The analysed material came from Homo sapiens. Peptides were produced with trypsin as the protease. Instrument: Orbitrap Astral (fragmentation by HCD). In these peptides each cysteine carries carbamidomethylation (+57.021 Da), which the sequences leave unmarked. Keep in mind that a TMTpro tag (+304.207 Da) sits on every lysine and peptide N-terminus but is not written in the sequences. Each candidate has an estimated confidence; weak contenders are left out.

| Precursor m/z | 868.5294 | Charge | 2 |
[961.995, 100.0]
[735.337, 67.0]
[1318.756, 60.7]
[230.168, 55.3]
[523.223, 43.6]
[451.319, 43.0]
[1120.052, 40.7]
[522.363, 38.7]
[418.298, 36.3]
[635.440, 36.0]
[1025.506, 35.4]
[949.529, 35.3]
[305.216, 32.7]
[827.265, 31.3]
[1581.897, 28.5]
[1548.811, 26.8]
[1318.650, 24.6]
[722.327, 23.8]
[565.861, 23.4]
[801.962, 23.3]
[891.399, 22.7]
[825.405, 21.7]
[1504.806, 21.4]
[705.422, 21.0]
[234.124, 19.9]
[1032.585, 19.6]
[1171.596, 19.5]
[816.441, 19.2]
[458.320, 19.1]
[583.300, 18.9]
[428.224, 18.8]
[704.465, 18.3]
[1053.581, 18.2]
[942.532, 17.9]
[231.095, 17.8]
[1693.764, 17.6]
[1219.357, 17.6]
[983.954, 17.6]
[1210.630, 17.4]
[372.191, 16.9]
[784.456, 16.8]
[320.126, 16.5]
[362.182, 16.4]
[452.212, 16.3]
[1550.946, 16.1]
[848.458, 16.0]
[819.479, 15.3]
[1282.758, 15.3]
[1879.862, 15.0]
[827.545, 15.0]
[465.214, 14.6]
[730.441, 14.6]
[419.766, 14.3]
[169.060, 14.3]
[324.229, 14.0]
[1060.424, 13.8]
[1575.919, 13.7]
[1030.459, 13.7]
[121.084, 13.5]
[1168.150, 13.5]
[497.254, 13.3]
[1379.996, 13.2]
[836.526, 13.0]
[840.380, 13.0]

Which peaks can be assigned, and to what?
tag ion = 305.216, b(1) = 418.298, y(1) = 451.319, y(3) = 635.440, y(4)-H2O = 704.465, b(4) = 730.441, b(5)-NH3 = 784.456, y(10) = 1318.756

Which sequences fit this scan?
LSPQAVNSIAK - 0.99

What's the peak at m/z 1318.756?
m/z 1318.756 = y(10); the last 10 residues (SPQAVNSIAK), charge 1+.